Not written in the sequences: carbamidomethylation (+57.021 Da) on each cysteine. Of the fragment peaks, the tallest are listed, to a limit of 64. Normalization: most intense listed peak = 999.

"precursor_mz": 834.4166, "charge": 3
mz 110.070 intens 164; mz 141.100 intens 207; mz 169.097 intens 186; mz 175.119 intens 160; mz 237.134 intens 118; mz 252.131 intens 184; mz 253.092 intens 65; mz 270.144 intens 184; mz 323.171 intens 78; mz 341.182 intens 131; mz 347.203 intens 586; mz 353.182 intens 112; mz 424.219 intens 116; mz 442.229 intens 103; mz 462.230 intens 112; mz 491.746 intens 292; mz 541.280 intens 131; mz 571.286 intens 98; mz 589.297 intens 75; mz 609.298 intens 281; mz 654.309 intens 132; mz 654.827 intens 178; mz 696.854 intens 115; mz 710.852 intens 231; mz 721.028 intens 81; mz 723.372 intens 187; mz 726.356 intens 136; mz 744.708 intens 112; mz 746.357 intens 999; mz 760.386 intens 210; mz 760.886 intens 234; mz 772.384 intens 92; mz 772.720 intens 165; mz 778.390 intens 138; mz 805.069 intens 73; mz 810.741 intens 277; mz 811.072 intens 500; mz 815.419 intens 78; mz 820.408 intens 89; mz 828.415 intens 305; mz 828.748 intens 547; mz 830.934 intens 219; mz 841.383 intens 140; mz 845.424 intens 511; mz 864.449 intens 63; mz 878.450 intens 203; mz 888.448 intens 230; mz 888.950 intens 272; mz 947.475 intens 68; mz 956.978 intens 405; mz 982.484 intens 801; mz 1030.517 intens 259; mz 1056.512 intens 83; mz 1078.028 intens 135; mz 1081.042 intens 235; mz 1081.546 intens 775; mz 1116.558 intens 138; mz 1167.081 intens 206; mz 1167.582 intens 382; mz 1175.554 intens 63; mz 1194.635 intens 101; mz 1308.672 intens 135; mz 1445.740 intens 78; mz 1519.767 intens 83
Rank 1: APTATFHDSKHNIVHVHFDATR (95%)
Modifications: none | Chemical formula: C111H165N35O32 | Precursor error: -3.2 ppm | Share of listed intensity explained: 93% | Protein's organism: Homo sapiens | Precursor neutral mass: 2500.228 Da | Stretches of unproven order: S9-K10, A20-T21
Peak assignments:
H immonium	110.070
a2	141.100
b2	169.097
y1	175.119
int VH	237.134
b3-H2O	252.131
int HD	253.092
b3	270.144
b4-H2O	323.171
b4	341.182
y3	347.203
b5-H2O	424.219
b5	442.229
y4	462.230
y8²⁺	491.746
y9²⁺	541.280
b6-H2O	571.286
b6	589.297
y5	609.298
b12²⁺	654.309
b13²⁺	710.852
y12²⁺	723.372
b7	726.356
y19³⁺	744.708
y6	746.357
b14²⁺	760.386
b14²⁺ 13C	760.886
y20³⁺	778.390
y21³⁺	810.741
y21³⁺ 13C	811.072
b15-NH3²⁺	820.408
p-H2O³⁺	828.415
p-NH3³⁺	828.748
y14²⁺	830.934
b8	841.383
y7	845.424
b16²⁺	878.450
y15²⁺	888.448
y15²⁺ 13C	888.950
y16²⁺	956.978
y8	982.484
y17²⁺	1030.517
b10	1056.512
b19²⁺	1078.028
y18²⁺	1081.042
y9	1081.546
y19²⁺	1116.558
y20²⁺	1167.081
y20²⁺ 13C	1167.582
b11-H2O	1175.554
y10	1194.635
y11	1308.672
y12	1445.740
b14	1519.767

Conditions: Sample source (organism): Homo sapiens. Protease for the digest: trypsin. The peptide ions were fragmented by HCD.